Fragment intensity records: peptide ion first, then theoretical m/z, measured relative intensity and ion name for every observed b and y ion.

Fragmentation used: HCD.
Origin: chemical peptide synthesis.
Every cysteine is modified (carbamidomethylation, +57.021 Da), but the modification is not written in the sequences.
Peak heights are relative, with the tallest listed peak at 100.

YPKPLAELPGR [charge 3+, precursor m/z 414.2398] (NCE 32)
- 852.494 25 y(8)
- 799.435 21 b(7)
- 755.441 4 y(7)
- 670.392 9 b(6)
- 642.357 13 y(6)
- 599.355 4 b(5)
- 571.320 14 y(5)
- 539.324 5 y(10)^2
- 490.798 3 y(9)^2
- 442.277 22 y(4)
- 426.751 8 y(8)^2
- 400.221 1 b(7)^2
- 389.218 5 b(3)
- 335.700 1 b(6)^2
- 329.193 100 y(3)
- 261.123 3 b(2)
- 232.140 11 y(2)
- 221.642 1 y(4)^2
- 175.119 20 y(1)
- 165.100 19 y(3)^2

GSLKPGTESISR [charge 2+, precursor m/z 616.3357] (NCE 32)
- 974.527 3 y(9)
- 846.432 100 y(8)
- 749.379 4 y(7)
- 544.309 1 y(10)^2
- 487.767 10 y(9)^2
- 462.267 2 y(4)
- 423.719 4 y(8)^2
- 386.240 1 b(4)
- 175.119 1 y(1)

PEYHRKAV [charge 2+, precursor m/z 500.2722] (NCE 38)
- 902.484 74 y(7)
- 773.442 100 y(6)
- 610.378 49 y(5)
- 473.319 20 y(4)
- 406.214 6 b(6)^2
- 387.224 12 y(6)^2
- 317.218 9 y(3)
- 305.693 10 y(5)^2
- 227.103 52 b(2)

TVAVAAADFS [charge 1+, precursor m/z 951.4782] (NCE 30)
- 699.367 12 b(8)
- 584.340 9 b(7)
- 513.303 22 b(6)
- 442.266 28 b(5)
- 371.229 42 b(4)
- 272.160 100 b(3)
- 253.118 9 y(2)
- 201.123 34 b(2)

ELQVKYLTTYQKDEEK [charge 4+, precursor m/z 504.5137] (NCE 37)
- 1254.621 7 y(10)
- 1141.537 34 y(9)
- 1040.490 27 y(8)
- 939.442 66 y(7)
- 822.928 5 y(13)^2
- 776.378 73 y(6)
- 773.393 9 y(12)^2
- 709.346 34 y(11)^2
- 648.320 100 y(5)
- 627.814 25 y(10)^2
- 571.272 55 y(9)^2
- 520.748 52 y(8)^2
- 520.225 84 y(4)
- 515.931 11 y(12)^3
- 488.279 9 b(8)^2
- 470.225 59 y(7)^2
- 405.198 27 y(3)
- 388.693 5 y(6)^2
- 371.193 7 b(3)
- 276.155 52 y(2)
- 243.134 16 b(2)
- 203.103 25 y(3)^2
- 147.113 89 y(1)

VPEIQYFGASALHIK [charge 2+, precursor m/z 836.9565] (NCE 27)
- 1476.785 15 y(13)
- 1347.742 24 y(12)
- 1276.657 12 b(12)
- 1234.658 47 y(11)
- 1106.599 54 y(10)
- 943.536 44 y(9)
- 877.445 10 b(7)
- 796.468 48 y(8)
- 787.422 100 y(14)^2
- 763.904 13 b(14)^2
- 739.446 11 y(7)
- 730.377 19 b(6)
- 707.362 41 b(13)^2
- 674.375 11 y(12)^2
- 668.409 14 y(6)
- 567.314 25 b(5)
- 439.255 23 b(4)
- 397.256 14 y(3)
- 326.171 45 b(3)
- 260.197 7 y(2)
- 197.128 15 b(2)

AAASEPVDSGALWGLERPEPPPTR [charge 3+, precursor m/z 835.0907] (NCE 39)
- 1312.617 4 b(14)
- 1145.577 3 y(21)^2
- 1037.539 30 y(19)^2
- 989.013 6 y(18)^2
- 949.521 2 y(8)
- 939.479 17 y(17)^2
- 881.965 35 y(16)^2
- 838.449 7 y(15)^2
- 809.939 3 y(14)^2
- 793.420 15 y(7)
- 774.420 4 y(13)^2
- 717.878 8 y(12)^2
- 626.314 2 b(7)
- 624.838 6 y(11)^2
- 596.328 1 y(10)^2
- 567.325 100 y(5)
- 527.246 8 b(6)
- 475.264 7 y(8)^2
- 470.272 8 y(4)
- 430.193 3 b(5)
- 373.219 4 y(3)
- 301.151 5 b(4)
- 276.167 1 y(2)
- 214.119 14 b(3)
- 175.119 28 y(1)
- 143.081 40 b(2)

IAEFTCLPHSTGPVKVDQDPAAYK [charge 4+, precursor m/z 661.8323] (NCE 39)
- 1712.860 1 y(16)
- 1575.801 4 y(15)
- 1488.769 3 y(14)
- 1387.722 4 y(13)
- 1330.700 3 y(12)
- 1233.647 1 y(11)
- 1134.579 6 y(10)
- 1006.484 15 y(9)
- 962.002 2 y(18)^2
- 932.455 1 b(8)
- 907.416 18 y(8)
- 905.460 15 y(17)^2
- 856.934 5 y(16)^2
- 833.406 2 b(23)^3
- 792.389 11 y(7)
- 788.404 8 y(15)^2
- 755.372 1 b(21)^3
- 744.888 2 y(14)^2
- 722.318 2 b(6)
- 706.337 1 b(13)^2
- 694.364 3 y(13)^2
- 664.330 6 y(6)
- 603.976 1 y(17)^3
- 571.625 1 y(16)^3
- 567.793 3 y(10)^2
- 549.303 100 y(5)
- 452.250 8 y(4)
- 381.213 24 y(3)
- 314.171 9 b(3)
- 310.176 41 y(2)
- 185.128 55 b(2)
- 147.113 28 y(1)

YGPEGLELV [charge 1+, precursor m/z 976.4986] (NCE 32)
- 859.420 55 b(8)
- 756.414 67 y(7)
- 746.336 100 b(7)
- 617.293 88 b(6)
- 504.209 39 b(5)
- 447.187 60 b(4)

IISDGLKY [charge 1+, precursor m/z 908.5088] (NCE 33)
- 795.425 10 y(7)
- 727.435 11 b(7)
- 682.341 59 y(6)
- 599.340 20 b(6)
- 595.309 19 y(5)
- 486.256 100 b(5)
- 480.282 43 y(4)
- 429.234 4 b(4)
- 423.260 6 y(3)
- 314.207 6 b(3)
- 310.176 99 y(2)
- 227.175 26 b(2)
- 182.081 3 y(1)

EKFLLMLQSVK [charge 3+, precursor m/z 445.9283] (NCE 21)
- 818.480 2 y(7)
- 762.422 15 b(6)
- 705.396 75 y(6)
- 631.381 23 b(5)
- 574.356 100 y(5)
- 518.297 16 b(4)
- 502.286 2 b(8)^2
- 461.272 47 y(4)
- 409.744 2 y(7)^2
- 381.715 2 b(6)^2
- 353.202 23 y(6)^2
- 333.213 18 y(3)
- 316.194 3 b(5)^2
- 287.682 14 y(5)^2
- 258.145 2 b(2)
- 246.181 2 y(2)
- 231.140 2 y(4)^2
- 147.113 7 y(1)

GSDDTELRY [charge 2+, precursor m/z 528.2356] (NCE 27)
- 911.411 97 y(7)
- 874.390 13 b(8)
- 796.384 83 y(6)
- 718.289 2 b(7)
- 681.357 100 y(5)
- 605.205 4 b(6)
- 580.309 78 y(4)
- 499.725 5 y(8)^2
- 476.162 12 b(5)
- 456.209 3 y(7)^2
- 451.266 66 y(3)
- 437.699 5 b(8)^2
- 398.695 1 y(6)^2
- 375.115 19 b(4)
- 341.182 4 y(5)^2
- 338.182 36 y(2)
- 260.088 15 b(3)
- 182.081 17 y(1)
- 145.061 45 b(2)

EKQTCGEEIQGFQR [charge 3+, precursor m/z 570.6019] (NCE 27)
- 1075.472 8 b(9)
- 1063.517 3 y(9)
- 962.388 35 b(8)
- 877.453 10 y(7)
- 748.410 20 y(6)
- 704.303 2 b(6)
- 647.282 4 b(5)
- 635.326 90 y(5)
- 612.277 3 y(10)^2
- 602.269 1 b(10)^2
- 538.240 3 b(9)^2
- 507.267 100 y(4)
- 487.251 3 b(4)
- 481.698 11 b(8)^2
- 450.246 11 y(3)
- 417.177 2 b(7)^2
- 386.203 3 b(3)
- 374.709 7 y(6)^2
- 318.167 8 y(5)^2
- 303.178 6 y(2)
- 258.145 2 b(2)
- 175.119 8 y(1)

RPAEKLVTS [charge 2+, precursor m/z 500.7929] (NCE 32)
- 844.477 4 y(8)
- 794.488 88 b(7)
- 695.420 90 b(6)
- 582.336 74 b(5)
- 454.241 30 b(4)
- 448.272 32 b(8)^2
- 397.748 69 b(7)^2
- 348.214 44 b(6)^2
- 325.198 6 b(3)
- 306.166 4 y(3)
- 254.161 5 b(2)
- 207.098 100 y(2)
- 106.050 6 y(1)